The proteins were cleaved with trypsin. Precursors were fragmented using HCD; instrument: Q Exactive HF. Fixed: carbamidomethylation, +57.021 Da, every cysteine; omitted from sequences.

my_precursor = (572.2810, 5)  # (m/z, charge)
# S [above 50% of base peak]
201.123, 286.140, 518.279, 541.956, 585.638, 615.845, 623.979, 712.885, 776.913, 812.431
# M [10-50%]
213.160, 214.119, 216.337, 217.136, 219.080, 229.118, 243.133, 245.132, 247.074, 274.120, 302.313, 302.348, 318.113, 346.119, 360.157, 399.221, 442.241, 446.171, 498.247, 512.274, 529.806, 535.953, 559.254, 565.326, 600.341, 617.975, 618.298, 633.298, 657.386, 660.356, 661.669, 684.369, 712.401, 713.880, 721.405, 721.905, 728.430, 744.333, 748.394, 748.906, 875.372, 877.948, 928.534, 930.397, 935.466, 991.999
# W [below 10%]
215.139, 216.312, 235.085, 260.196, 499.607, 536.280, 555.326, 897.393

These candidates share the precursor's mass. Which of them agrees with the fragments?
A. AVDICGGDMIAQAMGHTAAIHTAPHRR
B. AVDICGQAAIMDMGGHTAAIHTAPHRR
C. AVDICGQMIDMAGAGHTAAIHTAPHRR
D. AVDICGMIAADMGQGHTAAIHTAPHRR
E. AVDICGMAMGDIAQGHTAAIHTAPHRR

Option C: AVDICGQMIDMAGAGHTAAIHTAPHRR. Series b and y, matched ions: 10 for A, 9 for B, 21 for C, 10 for D and 12 for E.

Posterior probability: 99%
Annotated peaks: {"int(DI-CO)": 201.123, "int(MI-CO)": 217.136, "int(DM-CO)": 219.080, "int(DI)": 229.118, "int(MI)": 245.132, "int(DM)": 247.074, "int(IC)": 274.120, "b3": 286.140, "int(DMA)": 318.113, "int(CGQ)": 346.119, "int(MID)": 360.157, "b4": 399.221, "int(DICG)": 446.171, "y15+++": 518.279, "y9++": 529.806, "y16+++": 541.956, "b5": 559.254, "y4": 565.326, "y17+++": 585.638, "y11++": 615.845, "y18+++": 623.979, "y19+++": 661.669, "y12++": 684.369, "y13++": 712.885, "b7": 744.333, "y14++": 748.394, "y15++": 776.913, "y16++": 812.431, "b8": 875.372, "y17++": 877.948, "y18++": 935.466, "y19++": 991.999}